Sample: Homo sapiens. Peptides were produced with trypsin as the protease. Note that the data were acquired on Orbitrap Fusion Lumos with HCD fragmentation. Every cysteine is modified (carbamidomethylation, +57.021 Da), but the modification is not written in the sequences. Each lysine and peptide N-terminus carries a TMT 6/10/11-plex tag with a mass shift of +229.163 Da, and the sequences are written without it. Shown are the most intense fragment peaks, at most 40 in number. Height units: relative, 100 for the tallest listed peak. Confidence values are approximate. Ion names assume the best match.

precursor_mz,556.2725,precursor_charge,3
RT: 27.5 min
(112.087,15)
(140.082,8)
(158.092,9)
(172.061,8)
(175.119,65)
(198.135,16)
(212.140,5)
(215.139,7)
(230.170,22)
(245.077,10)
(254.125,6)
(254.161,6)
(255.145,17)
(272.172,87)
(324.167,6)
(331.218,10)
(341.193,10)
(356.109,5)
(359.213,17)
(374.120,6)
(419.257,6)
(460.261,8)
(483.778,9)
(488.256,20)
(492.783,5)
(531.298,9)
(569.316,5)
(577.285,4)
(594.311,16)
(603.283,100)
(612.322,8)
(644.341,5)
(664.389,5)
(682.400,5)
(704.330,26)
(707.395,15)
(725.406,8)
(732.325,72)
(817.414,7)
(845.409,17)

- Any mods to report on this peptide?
  Yes, it bears phosphorylation on S9.

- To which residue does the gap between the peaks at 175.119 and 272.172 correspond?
  A residue mass of 97.053, that of proline (P), matches the observed gap of 97.053.

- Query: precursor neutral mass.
  In daltons, 1665.796, from (m/z − 1.00728) × 3.

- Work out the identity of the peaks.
  y1 (175.119), y2 (272.172), b1 (359.213), b2 (488.256), b3 (603.283), b4 (732.325), b5 (845.409), y1-NH3 (158.092), y2-H2O (254.161), y2-NH3 (255.145), y3-H3PO4 (341.193), y7-H3PO4++ (419.257), y8-H3PO4++ (483.778), a1 (331.218), a2 (460.261), a4 (704.330), a5 (817.414), int. ED (245.077), int. EDE-H2O (356.109), int. EDE (374.120), Imm-R-NH3 (112.087), intact tag (230.170)

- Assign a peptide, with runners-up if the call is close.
  1) EEDEILNRS(+79.97)PR	99%

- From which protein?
  Calnexin (CANX, P27824), residues 575 to 585.

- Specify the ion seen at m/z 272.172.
  The ion observed at m/z 272.172 is y2. It represents the last 2 residues (PR), charge 1+.

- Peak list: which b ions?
  b1, b2, b3, b4 and b5.

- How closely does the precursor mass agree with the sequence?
  Compared with the calculated m/z (556.2715), the error amounts to +1.8 ppm.